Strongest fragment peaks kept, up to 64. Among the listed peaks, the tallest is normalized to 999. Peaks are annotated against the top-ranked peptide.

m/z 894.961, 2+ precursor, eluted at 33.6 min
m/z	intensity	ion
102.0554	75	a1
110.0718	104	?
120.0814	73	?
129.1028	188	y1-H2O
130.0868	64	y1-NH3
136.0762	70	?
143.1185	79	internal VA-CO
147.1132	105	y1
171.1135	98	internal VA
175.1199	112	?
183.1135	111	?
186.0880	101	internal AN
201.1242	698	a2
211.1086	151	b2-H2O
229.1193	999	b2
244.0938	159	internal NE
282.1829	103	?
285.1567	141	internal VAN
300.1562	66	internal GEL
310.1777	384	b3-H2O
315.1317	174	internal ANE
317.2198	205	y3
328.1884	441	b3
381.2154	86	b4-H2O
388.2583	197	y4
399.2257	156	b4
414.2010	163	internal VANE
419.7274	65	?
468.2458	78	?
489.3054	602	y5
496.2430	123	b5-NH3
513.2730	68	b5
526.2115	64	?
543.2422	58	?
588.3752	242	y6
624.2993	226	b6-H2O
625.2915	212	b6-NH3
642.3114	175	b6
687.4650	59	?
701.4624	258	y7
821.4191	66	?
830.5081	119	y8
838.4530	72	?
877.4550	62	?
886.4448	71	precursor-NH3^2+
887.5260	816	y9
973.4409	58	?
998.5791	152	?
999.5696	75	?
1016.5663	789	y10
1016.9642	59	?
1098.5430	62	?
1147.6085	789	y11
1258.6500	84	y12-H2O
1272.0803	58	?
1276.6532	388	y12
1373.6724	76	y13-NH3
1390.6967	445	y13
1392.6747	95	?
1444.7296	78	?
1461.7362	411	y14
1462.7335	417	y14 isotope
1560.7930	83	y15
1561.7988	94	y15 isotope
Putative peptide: EVVANEMEGELVTAGLK
ID confidence: 0.99
Formula: C76H129N19O28S
Monoisotopic mass: 1787.8975 Da
Protein match: Conserved hypothetical archaeal protein (MMP1223, Q6LXX3)
Residues: 208-224
Precursor neutral mass: 1787.907 Da

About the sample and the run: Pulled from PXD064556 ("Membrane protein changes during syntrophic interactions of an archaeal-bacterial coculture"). Species in the dataset: Nitratidesulfovibrio vulgaris str. Hildenborough and Methanococcus maripaludis S2. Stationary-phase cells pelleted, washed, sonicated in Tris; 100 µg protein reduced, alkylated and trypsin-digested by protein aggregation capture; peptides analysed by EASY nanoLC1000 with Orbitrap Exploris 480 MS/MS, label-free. Sample details: material: whole cells; medium: CCMA medium, anaerobic, 37 °C; time: stationary phase. For digestion, trypsin was used. Acquisition details: instrument Orbitrap Exploris 480, fragmentation HCD.